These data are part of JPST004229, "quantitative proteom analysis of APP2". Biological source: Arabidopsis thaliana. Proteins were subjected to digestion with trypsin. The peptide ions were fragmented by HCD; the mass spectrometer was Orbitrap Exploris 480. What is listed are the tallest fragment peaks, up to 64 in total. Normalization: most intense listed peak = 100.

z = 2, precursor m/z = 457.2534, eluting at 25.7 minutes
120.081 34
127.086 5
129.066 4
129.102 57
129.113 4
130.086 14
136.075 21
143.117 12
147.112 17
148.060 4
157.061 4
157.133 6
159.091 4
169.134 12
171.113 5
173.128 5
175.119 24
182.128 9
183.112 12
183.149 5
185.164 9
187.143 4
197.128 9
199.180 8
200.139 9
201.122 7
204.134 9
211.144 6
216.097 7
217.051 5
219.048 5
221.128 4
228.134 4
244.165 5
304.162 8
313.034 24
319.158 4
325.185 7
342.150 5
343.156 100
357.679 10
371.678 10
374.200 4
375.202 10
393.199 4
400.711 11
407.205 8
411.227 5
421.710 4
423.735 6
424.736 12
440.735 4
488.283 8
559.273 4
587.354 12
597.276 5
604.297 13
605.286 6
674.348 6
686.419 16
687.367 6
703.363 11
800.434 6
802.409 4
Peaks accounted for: y1 +K 147.112, y2 +G 204.134, y3 +D 319.158, y6 +VDA 604.297, y7 +V 703.363, y8++ +P 400.711, b2 +LP 211.144, y1-H2O 129.102, y1-NH3 130.086, a2 183.149
Possible identities:
#1 LPVVDADGK (very likely)
Elemental formula: C40H68N10O14
Calculated mass: 912.4916 Da
Error: +0.7 ppm
Matched intensity: 21%
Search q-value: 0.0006
Stretches of unproven order: V4-A6